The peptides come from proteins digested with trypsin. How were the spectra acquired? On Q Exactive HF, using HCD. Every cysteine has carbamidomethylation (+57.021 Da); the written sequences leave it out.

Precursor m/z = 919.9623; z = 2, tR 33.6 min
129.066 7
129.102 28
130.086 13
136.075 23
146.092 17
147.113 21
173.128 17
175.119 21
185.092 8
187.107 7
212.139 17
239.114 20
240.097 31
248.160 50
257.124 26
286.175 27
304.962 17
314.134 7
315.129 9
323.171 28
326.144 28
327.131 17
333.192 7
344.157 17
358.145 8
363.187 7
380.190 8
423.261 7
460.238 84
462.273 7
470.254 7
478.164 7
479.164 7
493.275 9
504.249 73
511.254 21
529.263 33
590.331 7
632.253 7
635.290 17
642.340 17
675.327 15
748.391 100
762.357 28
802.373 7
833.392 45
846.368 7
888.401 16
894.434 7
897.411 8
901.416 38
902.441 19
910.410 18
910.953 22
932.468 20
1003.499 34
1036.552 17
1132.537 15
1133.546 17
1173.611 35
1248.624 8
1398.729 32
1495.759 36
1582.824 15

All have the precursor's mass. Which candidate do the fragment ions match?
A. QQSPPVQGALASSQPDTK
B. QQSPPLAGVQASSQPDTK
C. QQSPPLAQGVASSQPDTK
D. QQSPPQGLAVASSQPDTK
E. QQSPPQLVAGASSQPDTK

Option: D; peptide: QQSPPQGLAVASSQPDTK.

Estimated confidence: 99%
Interpreted peaks:
129.102	y1-H2O
130.086	y1-NH3
147.113	y1
185.092	internal SP
239.114	b2-H2O
240.097	b2-NH3
248.160	y2
257.124	b2
314.134	internal PDT
323.171	internal PPQ
326.144	b3-H2O
327.131	b3-NH3
344.157	b3
363.187	y3
380.190	internal PPQG
460.238	y4
493.275	internal PPQGL
642.340	y13-H2O++
675.327	y6
748.391	y15++
762.357	y7
833.392	y8
910.953	precursor-H2O++
932.468	y9
1003.499	y10
1173.611	y12
1398.729	y14
1495.759	y15
1582.824	y16